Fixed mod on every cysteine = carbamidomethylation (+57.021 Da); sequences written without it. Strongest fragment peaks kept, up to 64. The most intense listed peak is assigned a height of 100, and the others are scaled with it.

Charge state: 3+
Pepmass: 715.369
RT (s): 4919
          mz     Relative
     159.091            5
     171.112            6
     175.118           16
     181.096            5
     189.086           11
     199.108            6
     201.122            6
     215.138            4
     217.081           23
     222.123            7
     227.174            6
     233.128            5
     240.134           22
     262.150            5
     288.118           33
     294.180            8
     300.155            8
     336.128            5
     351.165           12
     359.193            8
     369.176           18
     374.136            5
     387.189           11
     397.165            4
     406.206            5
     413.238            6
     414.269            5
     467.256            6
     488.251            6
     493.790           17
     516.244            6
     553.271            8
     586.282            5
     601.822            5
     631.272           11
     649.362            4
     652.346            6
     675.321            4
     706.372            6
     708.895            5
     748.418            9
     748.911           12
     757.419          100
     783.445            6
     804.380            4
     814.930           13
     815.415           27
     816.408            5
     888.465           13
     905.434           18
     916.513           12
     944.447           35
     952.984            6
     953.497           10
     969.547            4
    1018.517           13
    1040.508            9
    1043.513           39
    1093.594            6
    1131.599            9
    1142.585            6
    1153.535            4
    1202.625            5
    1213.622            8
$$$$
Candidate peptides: {"(pyro)-QKEFDPTITDASLSLPSRR": "confident, 99%"}
Mods: cyclisation to pyroglutamate on the N-terminus
Elemental formula: C93H150N26O32
Intensity explained: 66%
Protein: Caldesmon (CALD1, Q05682)
Residues: 118-136
Species: Homo sapiens
Precursor neutral mass: 2143.085 Da
Order not fixed by the main ion series: Q1-K2, T7-I8, A11-L15, P16-R18
Ions assigned: 171.11 = internal PT-CO | 175.12 = y1 | 181.10 = internal PT-H2O | 189.09 = internal TD-CO | 199.11 = internal PT | 201.12 = internal SL | 215.14 = internal TI | 217.08 = internal TD | 222.12 = b2-H2O | 240.13 = b2 | 288.12 = internal TDA | 351.17 = b3-H2O | 359.19 = internal ASLS | 369.18 = b3 | 387.19 = internal DASL | 413.24 = internal PTIT | 488.25 = a4 | 493.79 = y9²⁺ | 516.24 = b4 | 601.82 = y11²⁺ | 631.27 = b5 | 649.36 = y12-H2O²⁺ | 708.90 = y13²⁺ | 748.42 = y14-H2O²⁺ | 748.91 = y14-NH3²⁺ | 757.42 = y14²⁺ | 814.93 = y15²⁺ | 815.42 = b15²⁺ | 888.47 = y16²⁺ | 952.98 = y17²⁺ | 969.55 = y9-NH3 | 1043.51 = b9

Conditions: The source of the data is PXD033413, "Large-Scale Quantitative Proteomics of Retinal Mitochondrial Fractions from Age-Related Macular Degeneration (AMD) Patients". The sample material stems from Homo sapiens. Conditions of this sample: material: retinal pigment epithelium, organelle-enriched fraction; clinical group: early AMD (Minnesota Grading System stage 2). Peptides were generated by digestion with trypsin. Measurements were performed with Orbitrap Fusion Lumos as the instrument.